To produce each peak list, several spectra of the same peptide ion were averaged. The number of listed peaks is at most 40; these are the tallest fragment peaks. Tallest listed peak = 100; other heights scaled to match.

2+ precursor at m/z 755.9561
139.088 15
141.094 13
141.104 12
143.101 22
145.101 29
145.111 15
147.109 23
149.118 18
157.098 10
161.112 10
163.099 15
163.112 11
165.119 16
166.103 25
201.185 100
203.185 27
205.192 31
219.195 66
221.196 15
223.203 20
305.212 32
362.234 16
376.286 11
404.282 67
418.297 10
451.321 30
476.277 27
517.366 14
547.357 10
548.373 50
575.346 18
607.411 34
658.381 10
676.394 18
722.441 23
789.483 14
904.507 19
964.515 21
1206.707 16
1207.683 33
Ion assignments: 451.321: y1 +K[iTRAQ8plex], 607.411: y3 +GV, 722.441: y4 +N[Deamidated], 362.234: b1 +[iTRAQ8plex]-G, 476.277: b2 +N, 575.346: b3 +V, 676.394: b4 +T, 789.483: b5 +I, 904.507: b6 +N[Deamidated], 658.381: b4-H2O, 547.357: a3, 305.212: cleaved tag
Peptide matches:
* [iTRAQ8plex]-GNVTIN[Deamidated]GVK[iTRAQ8plex]: 99%
Mods: an iTRAQ 8-plex tag on the N-terminus, deamidation on N6 and an iTRAQ 8-plex tag on K9
Elemental formula: C52[13C]14H115N17[15N]2O20
Intensity explained: 26%
From protein: Quercetin 2,3-dioxygenase (yhhW, P46852)
Position in protein: 190-198
Protein's organism: Escherichia coli

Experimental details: The sample is from Escherichia coli. Precursors were fragmented using HCD.